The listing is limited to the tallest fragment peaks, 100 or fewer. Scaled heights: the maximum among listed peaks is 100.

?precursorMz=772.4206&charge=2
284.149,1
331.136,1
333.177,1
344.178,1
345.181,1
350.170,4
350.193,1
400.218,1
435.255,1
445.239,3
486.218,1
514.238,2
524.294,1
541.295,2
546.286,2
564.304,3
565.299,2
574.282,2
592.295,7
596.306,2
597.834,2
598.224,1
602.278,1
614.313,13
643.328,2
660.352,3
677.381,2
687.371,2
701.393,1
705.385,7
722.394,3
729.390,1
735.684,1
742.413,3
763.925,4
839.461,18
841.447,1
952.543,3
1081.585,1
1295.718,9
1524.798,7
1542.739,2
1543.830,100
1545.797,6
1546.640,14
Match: TFTLELPKPPSGEK
Confidence in the match: very strong
Molecular formula: C71H114N16O22; Calculated mass: 1542.8294 Da; Mass error: -1.8 ppm; Protein match: Uncharacterized protein (Amuc_0174, B2ULX4); Residues: 181-194; Residues the ladder does not order: T1-F2, P9-S11, G12-K14
Assignments: 333.177 y3 | 350.170 b3 | 445.239 b4-H2O | 541.295 y10 2+ | 564.304 a5 | 574.282 b5-H2O | 592.295 b5 | 596.306 y6-H2O | 597.834 y11 2+ | 614.313 y6 | 677.381 a6 | 687.371 b6-H2O | 705.385 b6 | 742.413 y7 | 839.461 y8 | 952.543 y9 | 1081.585 y10 | 1295.718 y12 | 1543.830 prec

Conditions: In terms of species, the sample is from Akkermansia muciniphila ATCC BAA-835. Conditions of this sample: strain: ATCC BAA-835; treatment: monoculture; medium: BHI base medium; material: cell pellet; time: 24 h. For digestion, trypsin was used. The instrument was timsTOF Pro.